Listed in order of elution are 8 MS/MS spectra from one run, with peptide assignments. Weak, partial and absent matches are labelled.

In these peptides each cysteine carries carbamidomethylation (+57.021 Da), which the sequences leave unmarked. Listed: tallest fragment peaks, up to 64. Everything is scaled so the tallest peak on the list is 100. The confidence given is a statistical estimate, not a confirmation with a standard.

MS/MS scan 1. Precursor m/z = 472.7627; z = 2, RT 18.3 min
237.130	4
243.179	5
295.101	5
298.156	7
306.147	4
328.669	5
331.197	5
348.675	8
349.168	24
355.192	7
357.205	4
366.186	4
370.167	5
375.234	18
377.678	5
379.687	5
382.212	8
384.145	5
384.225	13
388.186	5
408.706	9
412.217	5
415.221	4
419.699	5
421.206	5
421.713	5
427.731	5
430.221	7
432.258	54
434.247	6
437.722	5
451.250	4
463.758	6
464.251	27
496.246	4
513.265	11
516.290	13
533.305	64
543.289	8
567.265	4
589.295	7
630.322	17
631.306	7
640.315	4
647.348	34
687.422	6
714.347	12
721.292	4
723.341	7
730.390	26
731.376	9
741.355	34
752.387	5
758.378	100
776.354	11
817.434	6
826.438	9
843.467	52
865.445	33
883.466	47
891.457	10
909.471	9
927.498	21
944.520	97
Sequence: TIT[Dehydrated]NTGSIR
Match confidence: good, 85%
Other contenders: T[Dehydrated]ITNTGSIR [speculative, 5%]
Same sequence; the site is what is uncertain.
Theoretical neutral mass: 943.5087 Da
Mass error: +2.3 ppm
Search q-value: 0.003
Protein: Autotransporter protein (CCNA_00290, A0A0H3C5K7)
Interpreted peaks under the best match: 375.234 (y3), 432.258 (y4), 533.305 (y5), 647.348 (y6), 730.390 (y7), 843.467 (y8), 412.217 (b4), 513.265 (b5), 630.322 (y6-17), 826.438 (y8-17), 496.246 (b5-17), 752.387 (b8-18), 384.225 (a4), 463.758 (precursor-18^2), 464.251 (precursor-17^2), 944.520 (precursor)

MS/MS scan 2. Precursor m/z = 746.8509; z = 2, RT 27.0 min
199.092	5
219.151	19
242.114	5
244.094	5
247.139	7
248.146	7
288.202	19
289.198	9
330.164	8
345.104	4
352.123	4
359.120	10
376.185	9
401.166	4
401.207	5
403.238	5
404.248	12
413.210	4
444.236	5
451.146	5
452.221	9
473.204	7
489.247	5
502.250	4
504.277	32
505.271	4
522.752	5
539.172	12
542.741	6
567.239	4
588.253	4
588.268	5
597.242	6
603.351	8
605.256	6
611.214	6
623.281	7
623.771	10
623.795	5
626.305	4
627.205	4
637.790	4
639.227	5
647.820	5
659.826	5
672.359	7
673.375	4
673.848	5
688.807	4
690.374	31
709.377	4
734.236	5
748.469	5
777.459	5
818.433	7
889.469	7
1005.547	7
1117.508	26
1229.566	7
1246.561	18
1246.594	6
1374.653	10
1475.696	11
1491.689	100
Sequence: FVEN[Ammonia-loss]DSQSVTDIR
Match confidence: tentative, 55%
Other contenders: FVENDSQ[Ammonia-loss]SVTDIR [speculative, 15%]; something unlisted [speculative, 30%]
Same sequence; the site is what is uncertain.
Interpreted peaks under the best match: 288.202 (y2), 504.277 (y4), 603.351 (y5), 690.374 (y6), 818.433 (y7), 1117.508 (y10), 1246.561 (y11), 623.771 (y11^2), 376.185 (b3), 473.204 (b4), 672.359 (y6-18), 401.207 (y7-17^2), 444.236 (y8-18^2), 219.151 (a2), 330.164 (int TDI)

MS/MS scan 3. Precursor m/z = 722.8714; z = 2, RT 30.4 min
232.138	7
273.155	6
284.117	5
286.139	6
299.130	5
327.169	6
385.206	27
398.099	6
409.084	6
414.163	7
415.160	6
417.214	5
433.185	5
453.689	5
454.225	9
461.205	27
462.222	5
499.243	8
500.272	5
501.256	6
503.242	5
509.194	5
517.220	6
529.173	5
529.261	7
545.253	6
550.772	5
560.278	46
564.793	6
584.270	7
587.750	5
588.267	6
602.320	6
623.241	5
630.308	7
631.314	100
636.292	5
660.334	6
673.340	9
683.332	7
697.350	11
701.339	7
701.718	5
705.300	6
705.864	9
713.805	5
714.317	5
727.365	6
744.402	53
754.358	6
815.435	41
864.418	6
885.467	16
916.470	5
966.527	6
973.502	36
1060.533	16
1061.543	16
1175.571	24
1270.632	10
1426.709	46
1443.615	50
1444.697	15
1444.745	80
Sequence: VGIDSGTALAVNN[Deamidated]GR
Match confidence: good, 90%
Other contenders: VGIDSGTALAVN[Deamidated]NGR [speculative, 5%]
Same sequence; the site is what is uncertain.
Theoretical neutral mass: 1443.7318 Da
Mass error: -2.4 ppm
Protein: Two-component response regulator (CCNA_02783, A0A0H3CD37)
Interpreted peaks under the best match: 232.138 (y2), 461.205 (y4), 560.278 (y5), 631.314 (y6), 744.402 (y7), 815.435 (y8), 916.470 (y9), 973.502 (y10), 1060.533 (y11), 1175.571 (y12), 673.340 (y14^2), 385.206 (b4), 529.261 (b6), 630.308 (b7), 701.339 (b8), 885.467 (b10), 1270.632 (b14), 727.365 (y7-17), 454.225 (b5-18), 683.332 (b8-18), 966.527 (b11-18), 1444.745 (precursor), 286.139 (int GID), 1061.543 (y11 M+1)

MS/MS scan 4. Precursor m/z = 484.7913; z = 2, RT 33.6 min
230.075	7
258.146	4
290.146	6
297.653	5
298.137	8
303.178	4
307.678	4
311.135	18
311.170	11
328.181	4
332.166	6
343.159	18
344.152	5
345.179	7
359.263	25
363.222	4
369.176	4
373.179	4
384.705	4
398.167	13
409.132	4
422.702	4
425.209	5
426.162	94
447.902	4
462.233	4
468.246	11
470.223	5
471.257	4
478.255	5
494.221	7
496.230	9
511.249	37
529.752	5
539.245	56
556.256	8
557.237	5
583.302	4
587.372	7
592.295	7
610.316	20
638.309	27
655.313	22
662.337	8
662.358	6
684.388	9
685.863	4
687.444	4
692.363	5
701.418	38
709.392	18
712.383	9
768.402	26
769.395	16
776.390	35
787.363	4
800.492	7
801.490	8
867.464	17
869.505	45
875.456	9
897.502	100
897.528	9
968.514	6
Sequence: VS[Dehydrated]VNDIVIK
Match confidence: good, 90%
Theoretical neutral mass: 967.5702 Da
Mass error: -2.3 ppm
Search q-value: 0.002
Protein: Acetyltransferase component of pyruvate dehydrogenase complex (CCNA_01803, A0A0H3C893)
Interpreted peaks: 359.263 (y3), 587.372 (y5), 701.418 (y6), 800.492 (y7), 869.505 (y8), 610.316 (b6), 709.392 (b7), 684.388 (y6-17), 692.363 (b7-17)

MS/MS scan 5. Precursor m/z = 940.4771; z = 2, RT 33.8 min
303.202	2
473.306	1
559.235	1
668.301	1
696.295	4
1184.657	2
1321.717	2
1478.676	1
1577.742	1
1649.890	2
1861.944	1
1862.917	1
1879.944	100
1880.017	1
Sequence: DDTVQHPDGEVTIAVVGK
Match confidence: good, 90%
Theoretical neutral mass: 1878.9323 Da
Mass error: +3.9 ppm
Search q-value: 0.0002
Protein: CTP synthase (pyrG, B8GW64)
Interpreted peaks: 303.202 (y3), 473.306 (y5), 1184.657 (y12), 1321.717 (y13), 1649.890 (y16), 559.235 (b5), 696.295 (b6), 1478.676 (b14), 1577.742 (b15), 668.301 (a6), 1879.944 (precursor)

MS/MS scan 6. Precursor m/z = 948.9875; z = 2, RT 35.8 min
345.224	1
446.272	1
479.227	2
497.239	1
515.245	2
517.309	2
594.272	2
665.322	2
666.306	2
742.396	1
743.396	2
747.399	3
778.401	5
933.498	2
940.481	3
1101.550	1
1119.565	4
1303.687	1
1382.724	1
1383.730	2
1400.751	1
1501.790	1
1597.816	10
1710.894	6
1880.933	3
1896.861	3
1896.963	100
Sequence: ADINT[Dehydrated]PALGESVTEATVAR
Match confidence: fair, 80%
Other contenders: something unlisted [speculative, 20%]
Interpreted peaks: 345.224 (y3), 446.272 (y4), 517.309 (y5), 747.399 (y7), 933.498 (y9), 1119.565 (y11), 1303.687 (y13), 1400.751 (y14), 742.396 (y15^2), 1597.816 (y16), 1710.894 (y17), 497.239 (b5), 665.322 (b7), 778.401 (b8), 1101.550 (y11-18), 1382.724 (y14-18), 479.227 (b5-18), 940.481 (precursor-17^2), 1896.963 (precursor), 1383.730 (y14-18 M+1)

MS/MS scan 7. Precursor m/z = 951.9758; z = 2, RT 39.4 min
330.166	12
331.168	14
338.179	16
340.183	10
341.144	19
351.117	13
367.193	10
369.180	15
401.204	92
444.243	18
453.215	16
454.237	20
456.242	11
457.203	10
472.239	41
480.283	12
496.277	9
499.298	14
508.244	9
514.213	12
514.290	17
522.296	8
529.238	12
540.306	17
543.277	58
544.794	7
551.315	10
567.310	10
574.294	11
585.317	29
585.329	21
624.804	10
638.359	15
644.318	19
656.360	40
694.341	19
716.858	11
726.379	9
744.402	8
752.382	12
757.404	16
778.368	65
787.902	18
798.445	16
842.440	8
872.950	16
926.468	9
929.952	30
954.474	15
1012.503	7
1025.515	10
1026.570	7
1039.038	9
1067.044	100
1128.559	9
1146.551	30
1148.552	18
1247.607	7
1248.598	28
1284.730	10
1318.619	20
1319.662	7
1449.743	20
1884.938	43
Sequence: SEIAALATET[Dehydrated]GVPIDDYR
Match confidence: tentative, 60%
Other contenders: SEIAALATE[Dehydrated]TGVPIDDYR [speculative, 25%]; something unlisted [speculative, 15%]
Same sequence; the site is what is uncertain.
Protein: RNA polymerase sigma factor RpoD (rpoD, P52324)
Interpreted peaks under the best match: 338.179 (y2), 453.215 (y3), 778.368 (y6), 1146.551 (y10), 1247.607 (y11), 1318.619 (y12), 330.166 (b3), 401.204 (b4), 472.239 (b5), 585.329 (b6), 656.360 (b7), 757.404 (b8), 454.237 (b5-18), 567.310 (b6-18), 638.359 (b7-18), 444.243 (a5)

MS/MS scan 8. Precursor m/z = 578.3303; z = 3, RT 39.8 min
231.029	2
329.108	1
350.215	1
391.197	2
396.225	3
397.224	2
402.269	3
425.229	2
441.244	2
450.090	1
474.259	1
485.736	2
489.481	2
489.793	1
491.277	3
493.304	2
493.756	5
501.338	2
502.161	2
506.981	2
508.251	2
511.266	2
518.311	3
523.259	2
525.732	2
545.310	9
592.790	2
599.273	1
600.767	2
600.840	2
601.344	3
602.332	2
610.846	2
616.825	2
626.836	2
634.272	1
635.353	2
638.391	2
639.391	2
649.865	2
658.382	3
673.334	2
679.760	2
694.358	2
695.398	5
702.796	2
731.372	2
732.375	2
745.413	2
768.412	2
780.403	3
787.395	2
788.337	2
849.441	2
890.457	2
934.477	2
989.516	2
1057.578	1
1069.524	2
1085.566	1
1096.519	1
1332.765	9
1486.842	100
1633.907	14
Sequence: VFPGLQGGPLEHVIAAK
Match confidence: fair, 75%
Other contenders: something unlisted [speculative, 25%]
Interpreted peaks: 402.269 (y4), 501.338 (y5), 638.391 (y6), 1332.765 (y13), 695.398 (y14^2), 1486.842 (y15), 1633.907 (y16), 545.310 (y16^3), 616.825 (b12^2), 601.344 (y12-18^2), 396.225 (int PGLQ)

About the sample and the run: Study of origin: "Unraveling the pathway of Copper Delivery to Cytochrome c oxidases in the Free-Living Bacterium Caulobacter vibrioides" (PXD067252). The sample material stems from Caulobacter vibrioides NA1000. Recorded for this sample: strain: NA1000; material: whole cells. Protease: trypsin. Recorded on timsTOF Pro.